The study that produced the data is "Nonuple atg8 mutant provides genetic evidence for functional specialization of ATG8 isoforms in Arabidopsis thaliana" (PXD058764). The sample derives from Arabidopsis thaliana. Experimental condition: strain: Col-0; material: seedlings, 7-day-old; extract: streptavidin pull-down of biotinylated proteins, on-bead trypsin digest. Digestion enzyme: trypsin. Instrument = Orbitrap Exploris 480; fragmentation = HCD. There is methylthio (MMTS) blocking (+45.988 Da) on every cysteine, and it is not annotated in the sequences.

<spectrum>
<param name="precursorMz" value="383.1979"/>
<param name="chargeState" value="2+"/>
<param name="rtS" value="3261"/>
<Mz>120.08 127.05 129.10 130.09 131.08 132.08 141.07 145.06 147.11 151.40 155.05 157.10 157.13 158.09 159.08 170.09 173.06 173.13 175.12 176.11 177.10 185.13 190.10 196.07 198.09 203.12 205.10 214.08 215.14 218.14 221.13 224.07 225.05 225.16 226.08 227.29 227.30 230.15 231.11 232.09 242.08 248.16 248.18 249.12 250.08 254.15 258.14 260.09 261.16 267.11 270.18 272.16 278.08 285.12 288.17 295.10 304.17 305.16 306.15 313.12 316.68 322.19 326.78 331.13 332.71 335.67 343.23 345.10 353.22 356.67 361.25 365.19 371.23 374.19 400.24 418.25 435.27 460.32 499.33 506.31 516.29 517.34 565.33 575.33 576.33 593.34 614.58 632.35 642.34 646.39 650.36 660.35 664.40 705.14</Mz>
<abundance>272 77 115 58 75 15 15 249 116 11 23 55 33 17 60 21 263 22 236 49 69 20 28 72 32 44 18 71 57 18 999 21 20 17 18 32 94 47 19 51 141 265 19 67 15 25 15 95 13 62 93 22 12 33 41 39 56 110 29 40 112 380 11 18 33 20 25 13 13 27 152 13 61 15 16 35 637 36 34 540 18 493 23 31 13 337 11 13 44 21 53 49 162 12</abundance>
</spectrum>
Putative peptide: DGSALFR, probability 0.99
PTMs: none
Molecular formula: C33H52N10O11
Calculated monoisotopic mass: 764.3817 Da
Error: -0.6 ppm
Intensity explained: 49%
Cleavages seen: 6 of 6
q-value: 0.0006
Residues the ladder does not order: none
Peak labels:
* 175.12 = y1
* 322.19 = y2
* 435.27 = y3
* 506.31 = y4
* 593.34 = y5
* 650.36 = y6
* 173.06 = b2
* 260.09 = b3
* 331.13 = b4
* 158.09 = y1-NH3
* 305.16 = y2-NH3
* 418.25 = y3-NH3
* 575.33 = y5-H2O
* 288.17 = y5-H2O++
* 632.35 = y6-H2O
* 316.68 = y6-H2O++
* 155.05 = b2-H2O
* 242.08 = b3-H2O
* 313.12 = b4-H2O
* 145.06 = a2
* 232.09 = a3
* 374.19 = precursor-H2O++
* 131.08 = int SA-CO
* 141.07 = int SA-H2O
* 157.13 = int AL-CO
* 159.08 = int SA
* 185.13 = int AL
* 254.15 = int SAL-H2O
* 261.16 = int LF
* 272.16 = int SAL
* 120.08 = imm. F